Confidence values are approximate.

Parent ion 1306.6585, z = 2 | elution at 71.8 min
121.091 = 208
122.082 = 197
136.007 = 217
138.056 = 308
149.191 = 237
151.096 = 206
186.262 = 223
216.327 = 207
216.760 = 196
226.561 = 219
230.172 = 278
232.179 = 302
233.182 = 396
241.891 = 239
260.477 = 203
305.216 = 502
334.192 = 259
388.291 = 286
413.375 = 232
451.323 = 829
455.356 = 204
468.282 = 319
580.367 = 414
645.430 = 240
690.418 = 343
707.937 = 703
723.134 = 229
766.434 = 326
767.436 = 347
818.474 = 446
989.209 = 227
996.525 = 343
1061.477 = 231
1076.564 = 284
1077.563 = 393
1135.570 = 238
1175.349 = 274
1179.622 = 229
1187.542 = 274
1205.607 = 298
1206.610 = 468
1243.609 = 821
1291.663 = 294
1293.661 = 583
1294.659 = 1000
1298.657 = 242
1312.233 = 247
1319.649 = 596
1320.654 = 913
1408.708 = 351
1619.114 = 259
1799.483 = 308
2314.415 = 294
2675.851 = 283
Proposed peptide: (ac)-SQK(tmtpro)QEEENPAEETGEEK(tmtpro) (almost certain, 99%)
PTMs: acetylation on the N-terminus, a TMTpro tag on K3 and a TMTpro tag on K17
Bonds covered: 9 of 16
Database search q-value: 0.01
From protein: Alpha-endosulfine (Ensa, P60840)
Residues: 2-18
Taxon: Mus musculus
Order not fixed by the main ion series: S1-K3, P9-E11, E12-T13, G14-E15
Annotated peaks: y1 451.323 | y2 580.367 | y4 766.434 | y6 996.525 | y9 1293.661 | b3 690.418 | b4 818.474 | b6 1076.564 | b7 1205.607 | b8 1319.649 | a8 1291.663 | cleaved tag 305.216 | b8 13C 1320.654

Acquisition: Derived from Mus musculus. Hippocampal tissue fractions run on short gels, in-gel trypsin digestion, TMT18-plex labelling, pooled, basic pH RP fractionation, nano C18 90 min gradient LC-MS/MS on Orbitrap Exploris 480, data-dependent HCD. The sample: run type: fraction series; material: hippocampus; fraction: 9. Enzyme used for proteolysis: trypsin. Instrument used: Orbitrap Exploris 480. Fragmentation used: HCD.